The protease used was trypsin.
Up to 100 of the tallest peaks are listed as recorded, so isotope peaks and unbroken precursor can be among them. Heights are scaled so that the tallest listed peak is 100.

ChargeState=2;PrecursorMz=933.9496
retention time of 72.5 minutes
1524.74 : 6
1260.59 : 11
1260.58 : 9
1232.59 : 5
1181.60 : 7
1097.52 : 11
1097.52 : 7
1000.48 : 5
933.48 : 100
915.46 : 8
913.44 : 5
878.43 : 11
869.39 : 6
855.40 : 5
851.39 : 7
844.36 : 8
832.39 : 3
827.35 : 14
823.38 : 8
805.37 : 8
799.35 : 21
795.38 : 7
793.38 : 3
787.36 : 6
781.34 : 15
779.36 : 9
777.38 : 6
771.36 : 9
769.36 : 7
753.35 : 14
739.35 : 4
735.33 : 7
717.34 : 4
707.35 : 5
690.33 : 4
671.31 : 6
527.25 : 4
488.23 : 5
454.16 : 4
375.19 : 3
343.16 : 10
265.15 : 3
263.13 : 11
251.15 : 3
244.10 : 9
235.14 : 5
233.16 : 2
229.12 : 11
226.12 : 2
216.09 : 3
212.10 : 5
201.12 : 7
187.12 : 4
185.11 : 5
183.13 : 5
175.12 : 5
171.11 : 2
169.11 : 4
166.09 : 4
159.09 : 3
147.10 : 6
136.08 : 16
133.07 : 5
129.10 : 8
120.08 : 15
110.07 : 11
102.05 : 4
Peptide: LDNPSGSLEFHLEYVF (70%)
Measured neutral mass: 1865.885 Da
Annotated peaks: imm E (102.05), imm H (110.07), imm F (120.08), imm Y (136.08), y1 (166.09), a2 (201.12), b2 (229.12), y2 (265.15), b3 (343.16), b5 (527.25), b7 (671.31), b14-NH3++ (793.38), b9 (913.44), y13 (1524.74)